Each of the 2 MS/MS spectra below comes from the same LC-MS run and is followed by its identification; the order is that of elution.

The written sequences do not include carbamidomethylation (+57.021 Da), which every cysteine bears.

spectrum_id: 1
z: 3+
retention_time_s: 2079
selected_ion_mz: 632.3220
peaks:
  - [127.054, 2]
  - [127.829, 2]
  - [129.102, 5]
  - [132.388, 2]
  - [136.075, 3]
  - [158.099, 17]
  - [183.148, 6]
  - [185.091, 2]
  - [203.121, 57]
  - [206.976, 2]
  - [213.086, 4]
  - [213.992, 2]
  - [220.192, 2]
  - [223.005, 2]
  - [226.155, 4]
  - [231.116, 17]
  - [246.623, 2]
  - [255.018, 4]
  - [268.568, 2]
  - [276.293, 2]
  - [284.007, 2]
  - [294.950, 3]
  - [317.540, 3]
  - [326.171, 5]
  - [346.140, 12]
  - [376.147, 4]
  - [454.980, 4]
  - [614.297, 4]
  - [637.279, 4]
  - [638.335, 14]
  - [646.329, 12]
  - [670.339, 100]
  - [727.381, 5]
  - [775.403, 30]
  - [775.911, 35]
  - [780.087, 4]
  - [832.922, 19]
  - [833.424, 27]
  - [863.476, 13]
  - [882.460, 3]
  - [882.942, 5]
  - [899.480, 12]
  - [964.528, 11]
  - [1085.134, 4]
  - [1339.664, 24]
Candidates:
#1 MVDPIPYDTPKPAGHTR | probable
Theoretical neutral mass: 1893.9407 Da | Order not fixed by the main ion series: P4-I5, P6-D8, P10-K11, P12-R17
Peak assignments:
670.339  y12^2+
203.121  a2
775.911  y14^2+ iso1
775.403  y14^2+
833.424  y15^2+ iso1
1339.664  y12
832.922  y15^2+
231.116  b2
638.335  y6
863.476  y8
346.140  b3
964.528  y9
326.171  int. DPI
226.155  int. PK
213.086  int. DP
376.147  int. PYD
136.075  Imm-Y
882.460  y16^2+
185.091  int. DP-28

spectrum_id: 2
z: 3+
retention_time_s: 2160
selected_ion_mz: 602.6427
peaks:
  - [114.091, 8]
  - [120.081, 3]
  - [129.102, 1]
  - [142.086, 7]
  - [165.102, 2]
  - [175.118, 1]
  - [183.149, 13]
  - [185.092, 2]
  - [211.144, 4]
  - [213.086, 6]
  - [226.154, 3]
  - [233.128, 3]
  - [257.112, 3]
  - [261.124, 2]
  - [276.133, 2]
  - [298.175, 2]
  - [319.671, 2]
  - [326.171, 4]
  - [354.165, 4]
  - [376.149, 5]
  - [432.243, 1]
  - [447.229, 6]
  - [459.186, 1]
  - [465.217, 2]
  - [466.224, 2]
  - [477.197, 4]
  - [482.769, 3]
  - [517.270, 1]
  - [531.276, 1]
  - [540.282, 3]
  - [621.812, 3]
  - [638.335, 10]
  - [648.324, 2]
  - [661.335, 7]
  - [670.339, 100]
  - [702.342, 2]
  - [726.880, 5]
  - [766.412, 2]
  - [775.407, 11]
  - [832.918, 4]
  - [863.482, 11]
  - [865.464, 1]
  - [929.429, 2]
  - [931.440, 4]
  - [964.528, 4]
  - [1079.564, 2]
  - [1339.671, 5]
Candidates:
#1 [Acetyl]-VDPIPYDTPKPAGHTR | secure
Theoretical neutral mass: 1804.9108 Da | Order not fixed by the main ion series: P9-K10, P11-T15
Peak assignments:
670.339  y12^2+
183.149  int. PI-28
863.482  y8
775.407  y14^2+
638.335  y6
114.091  a1
142.086  b1
661.335  y12-18^2+
213.086  int. DP
726.880  y13^2+
376.149  int. PYD
1339.671  y12
211.144  int. PI
354.165  b3
832.918  y15^2+
477.197  int. PYDT
964.528  y9
326.171  a3
482.769  y9^2+
621.812  y11^2+
257.112  b2
540.282  y10^2+
226.154  int. PK
233.128  int. PY-28
1079.564  y10
185.092  int. DP-28
319.671  y6^2+
702.342  int. PYDTPK
261.124  int. PY
175.118  y1
517.270  y14^3+
531.276  y10-18^2+
432.243  y8^2+

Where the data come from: Organism(s): Homo sapiens. Acquired with HCD fragmentation.